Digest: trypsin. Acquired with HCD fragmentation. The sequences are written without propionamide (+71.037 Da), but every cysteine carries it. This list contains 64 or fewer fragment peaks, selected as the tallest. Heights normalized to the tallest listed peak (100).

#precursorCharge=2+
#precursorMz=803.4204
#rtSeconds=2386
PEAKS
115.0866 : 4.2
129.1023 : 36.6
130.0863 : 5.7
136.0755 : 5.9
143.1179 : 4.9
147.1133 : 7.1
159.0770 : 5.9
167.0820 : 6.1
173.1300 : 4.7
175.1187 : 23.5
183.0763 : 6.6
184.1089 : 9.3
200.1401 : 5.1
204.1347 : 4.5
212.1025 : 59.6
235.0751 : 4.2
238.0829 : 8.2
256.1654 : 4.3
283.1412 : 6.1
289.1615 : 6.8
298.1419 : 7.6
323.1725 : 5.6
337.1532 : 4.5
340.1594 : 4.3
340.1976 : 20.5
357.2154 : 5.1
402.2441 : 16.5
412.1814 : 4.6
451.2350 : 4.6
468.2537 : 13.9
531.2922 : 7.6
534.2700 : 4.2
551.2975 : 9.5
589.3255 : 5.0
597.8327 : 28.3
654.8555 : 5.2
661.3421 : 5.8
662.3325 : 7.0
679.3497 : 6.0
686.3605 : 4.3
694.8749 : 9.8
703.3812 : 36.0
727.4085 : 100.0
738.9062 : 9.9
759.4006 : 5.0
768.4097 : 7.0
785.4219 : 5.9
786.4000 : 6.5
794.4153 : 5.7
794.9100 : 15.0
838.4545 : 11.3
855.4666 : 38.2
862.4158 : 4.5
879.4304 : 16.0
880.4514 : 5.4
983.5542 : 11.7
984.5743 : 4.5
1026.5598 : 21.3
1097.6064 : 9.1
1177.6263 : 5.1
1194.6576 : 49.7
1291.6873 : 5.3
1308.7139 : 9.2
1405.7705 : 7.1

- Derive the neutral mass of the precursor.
  1604.826 Da, obtained as 2 × (m/z − 1.00728).

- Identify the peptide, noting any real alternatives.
  [Acetyl]-SAPNPNKQPVELNR
Assignment confidence: 0.99

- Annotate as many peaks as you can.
  y1+ = 175.12 | y2+ = 289.16 | y3+ = 402.24 | y4+ = 531.29 | y6+ = 727.41 | y7+ = 855.47 | y8+ = 983.55 | y9+ = 1097.61 | y10+ = 1194.66 | y10++ = 597.83 | y11+ = 1308.71 | y11++ = 654.86 | y12++ = 703.38 | y13++ = 738.91 | b3+ = 298.14 | b4+ = 412.18 | b8+ = 879.43 | y10-NH3+ = 1177.63 | y10-NH3++ = 589.33 | y11-NH3+ = 1291.69 | y12-NH3++ = 694.87 | b2-H2O+ = 183.08 | prec-H2O++ = 794.42 | prec-NH3++ = 794.91 | int. PN-CO = 184.11 | int. PN = 212.10 | int. APN = 283.14 | int. PNK = 340.20 | int. PNKQ = 468.25 | int. PNPNKQ = 679.35

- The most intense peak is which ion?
  The signal at m/z 727.4085 is annotated y6+: the last 6 residues (PVELNR), charge 1+.

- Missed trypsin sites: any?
  Missed after K7; count 1.

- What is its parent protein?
  Photosystem II reaction center protein L (psbL, G9FIA9, Phaeocystis antarctica), residues 2 to 15.

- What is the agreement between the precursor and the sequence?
  Calculation gives m/z 803.4208, hence an error of -0.5 ppm.